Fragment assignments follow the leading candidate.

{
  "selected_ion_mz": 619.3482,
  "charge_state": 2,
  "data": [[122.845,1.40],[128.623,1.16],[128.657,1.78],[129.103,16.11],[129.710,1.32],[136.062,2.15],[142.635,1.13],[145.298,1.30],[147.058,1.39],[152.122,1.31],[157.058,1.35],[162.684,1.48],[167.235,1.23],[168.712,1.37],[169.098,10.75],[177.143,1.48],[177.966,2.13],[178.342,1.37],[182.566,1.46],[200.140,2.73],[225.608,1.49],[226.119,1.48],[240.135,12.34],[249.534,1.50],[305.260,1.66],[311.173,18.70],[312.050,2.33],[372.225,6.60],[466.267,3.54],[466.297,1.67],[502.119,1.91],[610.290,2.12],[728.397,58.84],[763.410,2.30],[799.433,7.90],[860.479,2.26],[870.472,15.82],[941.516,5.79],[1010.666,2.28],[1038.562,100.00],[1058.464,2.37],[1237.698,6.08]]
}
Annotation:
mz,ion
372.23,y3 +PQK
728.40,y7
799.43,y8 +A
870.47,y9 +A
941.52,y10 +A
1038.56,y11 +P
200.14,b2 +AK
129.10,y1-H2O
1237.70,parent
169.10,int(PA)
226.12,int(PQ)
240.14,int(PAA)
311.17,int(PAAA)
Best candidate: AKPAAAPASTPQK
Estimated probability: 0.99
Molecular formula: C54H92N16O17; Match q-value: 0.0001; Order not shown by the fragments: A1-K2, P7-T10, P11-K13

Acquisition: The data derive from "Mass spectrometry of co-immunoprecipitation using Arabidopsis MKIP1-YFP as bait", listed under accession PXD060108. Source species: Arabidopsis thaliana. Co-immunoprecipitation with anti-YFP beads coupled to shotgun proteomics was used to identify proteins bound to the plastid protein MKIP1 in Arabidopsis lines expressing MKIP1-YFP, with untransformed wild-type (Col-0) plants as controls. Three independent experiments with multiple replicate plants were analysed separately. Conditions of this sample: strain: Col-0; extract: anti-YFP co-immunoprecipitate. Protein cleavage by trypsin. The experiment used Q Exactive as its mass spectrometer. Fragment m/z values are singly charged equivalents where a charge could be assigned, and as recorded otherwise.